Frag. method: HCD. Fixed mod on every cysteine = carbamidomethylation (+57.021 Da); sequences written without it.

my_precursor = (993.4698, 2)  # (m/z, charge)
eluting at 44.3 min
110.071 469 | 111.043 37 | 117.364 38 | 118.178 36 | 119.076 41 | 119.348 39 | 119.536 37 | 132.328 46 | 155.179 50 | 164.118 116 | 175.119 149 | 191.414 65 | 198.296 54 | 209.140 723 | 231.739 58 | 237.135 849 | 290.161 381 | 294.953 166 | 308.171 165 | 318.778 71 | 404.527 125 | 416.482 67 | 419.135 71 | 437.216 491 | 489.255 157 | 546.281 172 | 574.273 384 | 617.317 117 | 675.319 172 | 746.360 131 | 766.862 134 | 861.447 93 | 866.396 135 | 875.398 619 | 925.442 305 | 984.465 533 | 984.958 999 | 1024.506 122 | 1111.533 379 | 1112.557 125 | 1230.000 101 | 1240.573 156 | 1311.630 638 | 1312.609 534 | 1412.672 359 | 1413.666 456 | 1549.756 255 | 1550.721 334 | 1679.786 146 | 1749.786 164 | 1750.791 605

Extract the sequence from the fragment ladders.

The precursor at m/z 993.4698 with charge 2+ has a neutral mass of 1984.925 Da.

y ions in order from the C-terminus, measured from water plus a proton (19.018):
y1 175.119: +156.101 = R
y3 489.255: +314.136 = a gap that fits Q + W (order open)
y4 617.317: +128.062 = Q
y6 861.447: +244.130 = a gap that fits F + P, or L/I + M (order open)
y7 1024.506: +163.059 = Y
y8 1111.533: +87.027 = S
y9 1240.573: +129.040 = E
y11 1412.672: +172.099 = a gap that fits A + T (order open)
Gap from the last y ion to MH+: 573.26 = a stretch that the mass alone does not identify

The b series goes from the N-terminus, and its starting value is a proton (1.007):
b2 237.135: +236.128 = a gap that fits H + V (order open)
b3 308.171: +71.036 = A
b4 437.216: +129.045 = E
b5 574.273: +137.057 = H
b6 675.319: +101.046 = T
b7 746.360: +71.041 = A
b8 875.398: +129.038 = E

These steps get as far as {236.128}AEHTAESY{244.130}Q{314.136}R, leaving the gaps open.

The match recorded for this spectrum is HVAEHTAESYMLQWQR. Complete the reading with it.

236.128 = HV (calculated 236.127)
244.130 = ML (calculated 244.125)
314.136 = WQ (calculated 314.138)
Peptide mass: 1984.921 Da (calculated).

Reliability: confident, 99%
Interpreted peaks:
* 175.12 = y1 +R
* 489.26 = y3 +WQ
* 617.32 = y4 +Q
* 861.45 = y6 +ML
* 1024.51 = y7 +Y
* 1111.53 = y8 +S
* 1240.57 = y9 +E
* 1311.63 = y10 +A
* 1412.67 = y11 +T
* 1749.79 = y14 +AEH
* 237.14 = b2 +HV
* 308.17 = b3 +A
* 437.22 = b4 +E
* 574.27 = b5 +H
* 675.32 = b6 +T
* 746.36 = b7 +A
* 875.40 = b8 +E
* 766.86 = y12-17(2+)
* 866.40 = y14-18(2+)
* 290.16 = b3-18
* 209.14 = a2
* 546.28 = a5
* 984.47 = precursor-18(2+)
* 984.96 = precursor-17(2+)
* 110.07 = immonium H
* 1413.67 = y11+i